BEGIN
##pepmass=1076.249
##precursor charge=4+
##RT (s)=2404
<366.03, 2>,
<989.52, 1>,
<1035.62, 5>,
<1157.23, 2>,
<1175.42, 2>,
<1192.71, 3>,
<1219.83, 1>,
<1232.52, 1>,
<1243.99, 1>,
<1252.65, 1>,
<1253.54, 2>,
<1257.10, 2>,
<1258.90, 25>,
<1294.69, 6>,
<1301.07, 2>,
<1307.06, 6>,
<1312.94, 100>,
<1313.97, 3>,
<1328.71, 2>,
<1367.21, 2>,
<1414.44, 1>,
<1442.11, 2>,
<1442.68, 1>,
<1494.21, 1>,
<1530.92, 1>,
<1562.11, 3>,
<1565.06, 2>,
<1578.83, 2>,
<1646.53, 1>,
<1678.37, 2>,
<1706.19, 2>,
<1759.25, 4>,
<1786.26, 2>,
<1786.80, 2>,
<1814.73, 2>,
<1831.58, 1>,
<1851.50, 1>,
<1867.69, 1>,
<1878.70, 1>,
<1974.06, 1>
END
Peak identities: 1786.80 = y30²⁺, 1312.94 = y33-H2O³⁺
Suggested sequence: EDCVHFLVLTDVCGNRTYGVVAQYYRPLHDEYCFYN (confidence 45%)
Measured neutral mass: 4300.967 Da

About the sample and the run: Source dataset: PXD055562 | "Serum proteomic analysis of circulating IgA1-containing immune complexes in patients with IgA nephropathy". Sample organism: Homo sapiens. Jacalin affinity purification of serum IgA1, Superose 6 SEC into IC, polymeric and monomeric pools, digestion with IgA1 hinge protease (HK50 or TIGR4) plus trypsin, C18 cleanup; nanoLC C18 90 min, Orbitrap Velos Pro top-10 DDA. The digesting enzyme was trypsin. The peptides were measured on LTQ Orbitrap Velos. MS2 resolution: low (0.5 m/z tolerance).